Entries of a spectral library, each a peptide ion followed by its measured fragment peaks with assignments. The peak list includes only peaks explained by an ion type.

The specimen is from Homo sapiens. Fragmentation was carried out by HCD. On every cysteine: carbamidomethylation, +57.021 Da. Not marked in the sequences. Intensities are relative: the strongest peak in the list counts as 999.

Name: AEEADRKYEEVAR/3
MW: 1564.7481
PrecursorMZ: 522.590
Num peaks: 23
102.055 113 E immonium
136.076 45 Y immonium
173.092 468 a2
175.119 114 y1
201.087 302 b2
345.224 46 y3
455.894 49 y11^3+
474.269 30 y4
498.907 47 y12^3+
499.245 53 y12^3+ M+1
516.590 41 p-H2O^3+
516.920 59 p-NH3^3+
525.787 178 y8^2+
583.299 48 y9^2+
603.307 61 y5
618.823 314 y10^2+
672.288 33 b6
674.334 174 y11-H2O^2+
683.341 999 y11^2+
738.853 57 y12-H2O^2+
747.860 223 y12^2+
766.375 36 y6
800.376 32 b7
Probability: 99%